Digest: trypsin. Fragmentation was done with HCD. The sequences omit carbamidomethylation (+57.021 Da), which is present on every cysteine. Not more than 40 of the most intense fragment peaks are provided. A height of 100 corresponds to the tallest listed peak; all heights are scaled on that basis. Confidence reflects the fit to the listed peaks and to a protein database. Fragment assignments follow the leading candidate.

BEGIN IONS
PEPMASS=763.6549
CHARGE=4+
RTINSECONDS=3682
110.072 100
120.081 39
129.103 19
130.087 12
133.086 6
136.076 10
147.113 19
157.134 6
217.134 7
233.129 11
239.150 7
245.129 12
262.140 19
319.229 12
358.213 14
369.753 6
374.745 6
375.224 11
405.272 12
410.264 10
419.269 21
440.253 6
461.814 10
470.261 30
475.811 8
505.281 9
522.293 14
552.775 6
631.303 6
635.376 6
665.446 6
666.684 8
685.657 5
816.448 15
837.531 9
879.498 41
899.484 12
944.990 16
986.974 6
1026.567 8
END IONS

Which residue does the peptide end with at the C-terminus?
Lysine (K)

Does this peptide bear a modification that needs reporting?
None.

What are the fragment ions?
imm. H = 110.072 | b_2-NH3 2+ = 120.081 | y_1-H2O = 129.103 | y_1-NH3 = 130.087 | y_1 = 147.113 | int FP-CO = 217.134 | b_2-NH3 = 239.150 | int FP = 245.129 | y_2 = 262.140 | int PFL = 358.213 | b_7-H2O 2+ = 374.745 | y_3 = 375.224 | b_8-H2O 2+ = 410.264 | b_8 2+ = 419.269 | y_7 2+ = 440.253 | b_9 2+ = 475.811 | int FPFL = 505.281 | y_4 = 522.293 | y_5 = 635.376 | b_6 = 665.446 | b_16 2+ = 816.448 | b_8 = 837.531 | y_7 = 879.498 | b_18 2+ = 944.990 | y_17 2+ = 986.974 | y_8 = 1026.567

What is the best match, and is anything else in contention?
* VRKPALTAIEGTAHGEPCHFPFLFLDK (prob. 99%)

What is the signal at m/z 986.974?
The signal at m/z 986.974 is annotated y_17 2+: the last 17 residues (GTAHGEPCHFPFLFLDK), charge 2+.

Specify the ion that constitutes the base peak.
m/z 110.072 is due to imm. H, that is, the immonium ion of histidine.